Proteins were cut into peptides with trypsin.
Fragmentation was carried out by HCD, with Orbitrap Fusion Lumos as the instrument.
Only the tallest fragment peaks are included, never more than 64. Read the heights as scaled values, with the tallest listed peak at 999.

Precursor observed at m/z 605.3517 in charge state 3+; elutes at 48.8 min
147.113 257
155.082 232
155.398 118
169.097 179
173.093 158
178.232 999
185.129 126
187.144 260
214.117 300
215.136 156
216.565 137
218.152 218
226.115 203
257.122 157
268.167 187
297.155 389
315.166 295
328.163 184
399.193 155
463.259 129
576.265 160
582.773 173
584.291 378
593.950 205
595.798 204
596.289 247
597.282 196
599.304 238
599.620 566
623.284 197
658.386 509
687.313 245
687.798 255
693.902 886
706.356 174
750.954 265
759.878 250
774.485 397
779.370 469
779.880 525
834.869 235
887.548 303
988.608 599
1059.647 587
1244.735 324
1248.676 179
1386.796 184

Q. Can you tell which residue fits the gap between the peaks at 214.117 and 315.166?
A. gap=101.049; residue=threonine (T); residue mass=101.048

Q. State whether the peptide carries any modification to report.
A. No, nothing to report.

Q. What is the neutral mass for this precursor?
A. Result 1813.033 Da; calc: (m/z − 1.00728) × 3.

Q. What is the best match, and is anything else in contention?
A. AAATIAANAATIIKESVAK
Probability: 0.99

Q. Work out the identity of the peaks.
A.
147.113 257 y1
155.082 232 ?
155.398 118 ?
169.097 179 ?
173.093 158 ?
178.232 999 ?
185.129 126 ?
187.144 260 ?
214.117 300 b3
215.136 156 ?
216.565 137 ?
218.152 218 y2
226.115 203 ?
257.122 157 ?
268.167 187 ?
297.155 389 b4-H2O
315.166 295 b4
328.163 184 int(AANA)
399.193 155 ?
463.259 129 ?
576.265 160 ?
582.773 173 ?
584.291 378 ?
593.950 205 ?
595.798 204 ?
596.289 247 ?
597.282 196 ?
599.304 238 ?
599.620 566 ?
623.284 197 ?
658.386 509 y13++
687.313 245 ?
687.798 255 ?
693.902 886 y14++
706.356 174 ?
750.954 265 ?
759.878 250 ?
774.485 397 y7
779.370 469 ?
779.880 525 ?
834.869 235 ?
887.548 303 y8
988.608 599 y9
1059.647 587 y10
1244.735 324 y12
1248.676 179 ?
1386.796 184 y14

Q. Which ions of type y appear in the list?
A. y1, y2, y7, y8, y9, y10, y12, y13 and y14.

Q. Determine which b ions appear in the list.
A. b3 and b4.

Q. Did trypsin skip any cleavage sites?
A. Cleavage was missed after K14, for a total of 1.